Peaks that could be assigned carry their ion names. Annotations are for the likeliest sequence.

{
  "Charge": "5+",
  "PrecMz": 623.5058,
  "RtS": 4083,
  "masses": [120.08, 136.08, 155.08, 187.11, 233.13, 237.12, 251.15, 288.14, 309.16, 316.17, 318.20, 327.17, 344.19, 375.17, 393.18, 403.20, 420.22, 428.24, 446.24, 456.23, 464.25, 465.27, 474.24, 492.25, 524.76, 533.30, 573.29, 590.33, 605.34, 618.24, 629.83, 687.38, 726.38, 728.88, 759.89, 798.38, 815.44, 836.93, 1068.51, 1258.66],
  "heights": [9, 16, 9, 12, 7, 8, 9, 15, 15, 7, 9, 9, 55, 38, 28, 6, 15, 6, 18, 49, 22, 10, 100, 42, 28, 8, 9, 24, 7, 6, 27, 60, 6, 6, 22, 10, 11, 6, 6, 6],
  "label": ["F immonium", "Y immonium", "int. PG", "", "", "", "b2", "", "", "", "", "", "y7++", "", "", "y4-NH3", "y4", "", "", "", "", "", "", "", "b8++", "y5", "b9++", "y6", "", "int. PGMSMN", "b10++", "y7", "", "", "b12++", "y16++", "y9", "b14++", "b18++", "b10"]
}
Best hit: IHKPHFC[Carbamidomethyl]QPLPYPGMSMNYGAPGLASSR
Conf.: 90%
Competing matches: n/a
Elemental formula: C139H209N39O37S3
Mass error: +3.0 ppm
Cleavages seen: 12 of 27
Stretches of unproven order: I1-H2, K3-Q8, P11-Y12, P13-G14, M15-N18, G20-A21, A25-R28

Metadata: The digest was prepared with trypsin. Mass spectrometer: Orbitrap Fusion Lumos. Fragmentation method: HCD.